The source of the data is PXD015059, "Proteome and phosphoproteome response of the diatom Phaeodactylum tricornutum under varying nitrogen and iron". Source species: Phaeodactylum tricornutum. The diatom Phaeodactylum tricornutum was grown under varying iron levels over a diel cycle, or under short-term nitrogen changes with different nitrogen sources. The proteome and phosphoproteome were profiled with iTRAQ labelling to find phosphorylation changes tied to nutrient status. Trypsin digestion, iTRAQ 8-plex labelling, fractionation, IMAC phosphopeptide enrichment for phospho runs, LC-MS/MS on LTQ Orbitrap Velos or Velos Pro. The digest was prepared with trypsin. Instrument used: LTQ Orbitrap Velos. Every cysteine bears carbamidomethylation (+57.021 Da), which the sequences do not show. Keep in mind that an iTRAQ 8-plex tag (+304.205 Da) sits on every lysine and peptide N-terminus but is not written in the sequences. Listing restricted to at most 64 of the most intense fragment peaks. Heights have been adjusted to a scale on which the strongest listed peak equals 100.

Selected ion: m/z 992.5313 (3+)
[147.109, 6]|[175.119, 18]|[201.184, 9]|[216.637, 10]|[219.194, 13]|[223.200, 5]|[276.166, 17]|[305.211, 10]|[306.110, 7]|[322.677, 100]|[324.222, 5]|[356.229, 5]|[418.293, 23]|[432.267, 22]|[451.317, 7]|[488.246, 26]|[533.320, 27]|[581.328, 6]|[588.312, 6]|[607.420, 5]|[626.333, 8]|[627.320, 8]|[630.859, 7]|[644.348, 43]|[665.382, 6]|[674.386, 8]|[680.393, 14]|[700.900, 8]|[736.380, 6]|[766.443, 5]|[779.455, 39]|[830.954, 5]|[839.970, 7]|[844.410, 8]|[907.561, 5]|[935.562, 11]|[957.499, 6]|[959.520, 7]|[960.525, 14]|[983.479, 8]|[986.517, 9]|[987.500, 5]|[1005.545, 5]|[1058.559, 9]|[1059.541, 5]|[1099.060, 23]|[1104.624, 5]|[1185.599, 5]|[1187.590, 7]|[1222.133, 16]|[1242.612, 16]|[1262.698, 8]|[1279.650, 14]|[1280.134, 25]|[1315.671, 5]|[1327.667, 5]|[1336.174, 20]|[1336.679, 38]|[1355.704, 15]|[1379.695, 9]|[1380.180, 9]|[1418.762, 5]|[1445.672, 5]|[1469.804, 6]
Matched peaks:
175.119 y1
276.166 y2
488.246 y4
844.410 y7
957.499 y8
1058.559 y9
1187.590 y10
1315.671 y11
935.562 b5
581.328 b7^2+
630.859 b8^2+
674.386 b9^2+
766.443 b11^2+
830.954 b12^2+
959.520 b14^2+
665.382 b9-H2O^2+
700.900 b10-H2O^2+
907.561 a5
986.517 precursor-H2O^3+
305.211 cleaved tag
Call: RLDFVPEVSALEQETIQIDPDTR
Reliability: firm, 99%
Mods: only the fixed ones
Formula: C123[13C]7H211N34[15N]O44
Precursor mass error: +5.6 ppm
Backbone bonds with an ion: 13 of 22
Source protein: 40S ribosomal protein S17 (PTTT1_LOCUS51607, A0A8J9X8E5)
Residues: 79-101
Taxon: Phaeodactylum tricornutum
Observed mass: 2974.572 Da